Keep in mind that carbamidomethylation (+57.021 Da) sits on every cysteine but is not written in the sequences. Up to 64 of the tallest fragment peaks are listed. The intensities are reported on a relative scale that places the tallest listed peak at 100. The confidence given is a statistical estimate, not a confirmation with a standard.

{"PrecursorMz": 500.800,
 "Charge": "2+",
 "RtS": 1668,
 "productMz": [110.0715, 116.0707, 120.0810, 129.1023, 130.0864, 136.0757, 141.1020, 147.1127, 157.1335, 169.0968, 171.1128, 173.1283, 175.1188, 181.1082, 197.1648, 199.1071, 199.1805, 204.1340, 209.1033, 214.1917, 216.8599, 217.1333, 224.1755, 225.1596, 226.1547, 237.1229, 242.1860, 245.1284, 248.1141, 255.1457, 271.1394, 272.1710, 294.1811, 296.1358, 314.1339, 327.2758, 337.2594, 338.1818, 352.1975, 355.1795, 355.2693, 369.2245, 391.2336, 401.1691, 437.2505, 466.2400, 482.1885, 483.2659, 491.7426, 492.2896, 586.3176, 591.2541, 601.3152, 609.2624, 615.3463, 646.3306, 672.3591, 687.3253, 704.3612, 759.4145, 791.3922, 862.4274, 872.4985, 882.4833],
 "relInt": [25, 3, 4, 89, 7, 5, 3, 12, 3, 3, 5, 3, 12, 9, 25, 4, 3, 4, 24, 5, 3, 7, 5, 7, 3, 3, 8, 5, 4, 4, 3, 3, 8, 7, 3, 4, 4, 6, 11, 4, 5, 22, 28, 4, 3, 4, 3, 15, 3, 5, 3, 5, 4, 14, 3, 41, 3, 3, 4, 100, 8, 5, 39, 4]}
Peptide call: KILYNPPR
Match confidence: 99%
Modifications: none; Elemental formula: C47H77N13O11; Calculated mass: 999.5866 Da; Intensity explained: 44%; Backbone bonds with an ion: 7 of 7; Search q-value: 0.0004; Protein: quinol--cytochrome-c reductase (A0A0F7SM11); Protein positions: 308-315; Taxon: Phaffia rhodozyma
Identified fragments:
- Y immonium, 136.0757
- y1, 175.1188
- a2, 214.1917
- b2-H2O, 224.1755
- b2-NH3, 225.1596
- b2, 242.1860
- y2-NH3, 255.1457
- y2, 272.1710
- a3, 327.2758
- b3-H2O, 337.2594
- y3-NH3, 352.1975
- b3, 355.2693
- y3, 369.2245
- y4-NH3, 466.2400
- y4, 483.2659
- prec-NH3++, 492.2896
- b5-NH3, 615.3463
- y5, 646.3306
- y6, 759.4145
- y7, 872.4985
Likely co-fragmented peptide: HASPTDPFK, 2+, precursor 500.25. Ions: y1 147.1127, b2 209.1033, y2 294.1811, b3 296.1358, y3 391.2336, b6 609.2624, y6 704.3612, y7 791.3922, y8 862.4274

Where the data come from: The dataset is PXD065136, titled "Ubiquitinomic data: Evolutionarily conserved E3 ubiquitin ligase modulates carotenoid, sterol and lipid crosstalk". Sampled organism(s): Phaffia rhodozyma. The sample: strain: CBS 6938; material: cells; time: 12 h culture; extract: K-ε-GG ubiquitin remnant peptide enrichment. Protein cleavage by trypsin. The instrument in this experiment was Q Exactive HF-X; ions were fragmented by HCD.